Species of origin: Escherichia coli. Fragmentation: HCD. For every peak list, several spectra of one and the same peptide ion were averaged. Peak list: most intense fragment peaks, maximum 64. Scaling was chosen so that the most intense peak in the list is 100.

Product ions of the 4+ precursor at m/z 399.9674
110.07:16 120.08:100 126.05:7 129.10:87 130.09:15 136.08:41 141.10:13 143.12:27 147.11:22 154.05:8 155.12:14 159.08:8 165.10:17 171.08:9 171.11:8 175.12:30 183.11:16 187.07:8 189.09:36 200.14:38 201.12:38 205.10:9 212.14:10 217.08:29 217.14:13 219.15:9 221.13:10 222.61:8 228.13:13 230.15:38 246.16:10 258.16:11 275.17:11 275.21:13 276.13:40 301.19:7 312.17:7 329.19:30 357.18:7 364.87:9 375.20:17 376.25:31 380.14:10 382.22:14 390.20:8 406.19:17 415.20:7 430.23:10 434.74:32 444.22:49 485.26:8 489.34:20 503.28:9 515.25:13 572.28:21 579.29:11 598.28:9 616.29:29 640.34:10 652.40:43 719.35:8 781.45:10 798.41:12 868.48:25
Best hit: TKAEADISEYITKK - 99%
Modified residues: none
Matched intensity: 37%
Order not shown by the fragments: T1-K2, A5-D6
Fragment assignments: y(1) 147.11 | y(2) 275.21 | y(3) 376.25 | y(4) 489.34 | y(5) 652.40 | y(6) 781.45 | y(7) 868.48 | y(7) 2+ 434.74 | b(2) 230.15 | b(3) 301.19 | b(4) 430.23 | b(6) 616.29 | y(1)-H2O 129.10 | y(1)-NH3 130.09 | y(6)-H2O 2+ 382.22 | b(2)-H2O 212.14 | b(6)-H2O 598.28 | int. SEY 380.14 | Y immonium 136.08